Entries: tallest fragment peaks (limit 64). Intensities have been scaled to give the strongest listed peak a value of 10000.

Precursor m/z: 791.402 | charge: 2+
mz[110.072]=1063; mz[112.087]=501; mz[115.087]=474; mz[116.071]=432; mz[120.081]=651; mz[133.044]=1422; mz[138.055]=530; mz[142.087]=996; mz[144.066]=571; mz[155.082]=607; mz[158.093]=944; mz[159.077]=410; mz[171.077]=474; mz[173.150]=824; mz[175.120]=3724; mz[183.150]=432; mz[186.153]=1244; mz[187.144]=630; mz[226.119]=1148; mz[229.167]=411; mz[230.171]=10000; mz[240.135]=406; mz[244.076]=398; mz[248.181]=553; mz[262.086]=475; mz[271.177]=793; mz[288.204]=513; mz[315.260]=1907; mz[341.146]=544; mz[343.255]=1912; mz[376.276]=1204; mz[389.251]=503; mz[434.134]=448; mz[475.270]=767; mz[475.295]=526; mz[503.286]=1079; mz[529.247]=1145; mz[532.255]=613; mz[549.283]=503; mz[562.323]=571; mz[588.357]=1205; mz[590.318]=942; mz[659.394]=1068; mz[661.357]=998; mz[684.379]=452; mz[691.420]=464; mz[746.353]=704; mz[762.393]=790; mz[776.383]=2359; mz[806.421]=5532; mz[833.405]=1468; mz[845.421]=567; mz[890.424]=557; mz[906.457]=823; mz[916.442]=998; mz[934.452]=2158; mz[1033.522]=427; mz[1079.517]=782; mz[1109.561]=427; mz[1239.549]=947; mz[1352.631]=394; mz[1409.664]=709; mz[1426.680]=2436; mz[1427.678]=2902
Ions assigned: [(112.087, "imm R-17"), (133.044, "imm C(cam)"), (158.093, "y1-17"), (159.077, "internal-SA"), (175.120, "y1"), (230.171, "cleaved tag"), (244.076, "internal-C(+57.02)T-18"), (262.086, "internal-C(+57.02)T"), (271.177, "y2-17"), (288.204, "y2"), (315.260, "a1"), (343.255, "b1"), (389.251, "y3"), (434.134, "internal-C(+57.02)SAN(+0.98)"), (475.295, "a2"), (503.286, "b2"), (532.255, "y4-17"), (549.283, "y4"), (562.323, "a3"), (590.318, "b3"), (661.357, "b4"), (776.383, "b5"), (806.421, "y7"), (833.405, "b6"), (906.457, "a7"), (916.442, "b7-18"), (934.452, "b7"), (1033.522, "b8"), (1079.517, "y10"), (1239.549, "y11")]
Top candidate: (+229.16)-LC(+57.02)SAN(+0.98)GTVC(+57.02)TLR [secure, 99%]
Modified residues: a TMT 6/10/11-plex tag on the N-terminus, carbamidomethylation on C2, deamidation on N5 and carbamidomethylation on C9; Molecular formula: C61[13C]4H113N18[15N]O22S2; Monoisotopic mass: 1580.7854 Da; Explained intensity: 62%; Source protein: Epithelial sodium channel subunit beta (Scnn1b, Q9WU38); Protein positions: 193-204; Protein's organism: Mus musculus

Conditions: This one is from Mus musculus. Experimental condition: strain: C57BL/6J; material: pancreatic islets.